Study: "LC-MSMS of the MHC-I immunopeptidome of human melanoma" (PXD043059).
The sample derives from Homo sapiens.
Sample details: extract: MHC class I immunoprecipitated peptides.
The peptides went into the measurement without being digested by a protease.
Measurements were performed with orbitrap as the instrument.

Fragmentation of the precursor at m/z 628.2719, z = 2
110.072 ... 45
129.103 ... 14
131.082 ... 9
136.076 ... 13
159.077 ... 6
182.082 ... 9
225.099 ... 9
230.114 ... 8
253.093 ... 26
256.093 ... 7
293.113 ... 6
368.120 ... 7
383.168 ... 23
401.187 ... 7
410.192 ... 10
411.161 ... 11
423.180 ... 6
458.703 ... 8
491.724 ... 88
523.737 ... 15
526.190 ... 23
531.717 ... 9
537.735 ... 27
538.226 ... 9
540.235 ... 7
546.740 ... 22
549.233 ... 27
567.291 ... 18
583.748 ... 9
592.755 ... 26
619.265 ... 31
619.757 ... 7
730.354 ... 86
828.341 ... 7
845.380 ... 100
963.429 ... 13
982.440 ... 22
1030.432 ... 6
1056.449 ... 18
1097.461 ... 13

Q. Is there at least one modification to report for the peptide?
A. No, there is none to report.

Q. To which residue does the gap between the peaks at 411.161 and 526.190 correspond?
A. The spacing comes out at 115.029. That corresponds to aspartate (D), residue mass 115.027.

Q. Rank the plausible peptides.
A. ASDHDYRTQY
Est. probability: 0.99

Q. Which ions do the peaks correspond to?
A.
  110.072 imm. H
  131.082 a2
  136.076 imm. Y
  159.077 b2
  182.082 y1
  225.099 int DH-CO
  230.114 int TQ
  253.093 int DH
  256.093 b3-H2O
  293.113 y2-NH3
  368.120 int DHD
  383.168 a4
  411.161 b4
  423.180 b7++
  491.724 y7++
  526.190 b5
  537.735 b9++
  540.235 y8-H2O++
  549.233 y8++
  567.291 y4
  583.748 y9-H2O++
  592.755 y9++
  619.265 p-H2O++
  619.757 p-NH3++
  730.354 y5
  845.380 y6
  982.440 y7
  1056.449 b9-H2O
  1097.461 y8

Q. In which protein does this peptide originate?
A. Nebulin-related-anchoring protein (NRAP, Q86VF7), residues 1376 to 1385.

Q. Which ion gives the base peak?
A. The peak at m/z 845.380 belongs to y6, i.e. the last 6 residues (DYRTQY), charge 1+.

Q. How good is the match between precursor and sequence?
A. Calculation gives m/z 628.2705, hence an error of +2.2 ppm.

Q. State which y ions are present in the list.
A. y1, y4, y5, y6, y7, y8 and y9.